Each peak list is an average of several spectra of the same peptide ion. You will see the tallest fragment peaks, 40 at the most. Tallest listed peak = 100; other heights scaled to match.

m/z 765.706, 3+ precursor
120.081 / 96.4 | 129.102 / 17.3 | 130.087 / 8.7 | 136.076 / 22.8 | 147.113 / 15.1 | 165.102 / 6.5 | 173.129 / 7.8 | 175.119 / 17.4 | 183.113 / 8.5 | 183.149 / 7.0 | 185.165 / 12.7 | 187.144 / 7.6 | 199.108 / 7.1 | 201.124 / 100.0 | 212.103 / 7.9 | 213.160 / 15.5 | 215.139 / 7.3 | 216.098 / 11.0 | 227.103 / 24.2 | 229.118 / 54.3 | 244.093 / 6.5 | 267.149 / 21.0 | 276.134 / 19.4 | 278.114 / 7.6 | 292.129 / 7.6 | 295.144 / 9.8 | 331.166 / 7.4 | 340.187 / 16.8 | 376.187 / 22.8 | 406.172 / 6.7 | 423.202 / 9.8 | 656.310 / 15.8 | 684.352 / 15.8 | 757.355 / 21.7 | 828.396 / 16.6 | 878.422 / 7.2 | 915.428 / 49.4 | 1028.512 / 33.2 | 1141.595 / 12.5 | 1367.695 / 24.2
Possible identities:
1) DIFFQYNPEIISATGNNSHK, probability 0.99
PTMs: none
Molecular formula: C103H151N27O33
Bonds covered: 10 of 19
Assignments:
147.113,y1
656.310,y6
757.355,y7
828.396,y8
915.428,y9
1028.512,y10
1141.595,y11
1367.695,y13
684.352,y13(2+)
229.118,b2
376.187,b3
129.102,y1-H2O
130.087,y1-NH3
878.422,y16-NH3(2+)
201.124,a2
199.108,int(PE-CO)
212.103,int(NP)
227.103,int(PE)
267.149,int(FF-CO)
276.134,int(FQ)
278.114,int(YN)
292.129,int(QY)
295.144,int(FF)
340.187,int(PEI)
406.172,int(QYN)
423.202,int(FFQ)
120.081,imm F
136.076,imm Y

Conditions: The material is from Escherichia coli. Dissociation method: HCD.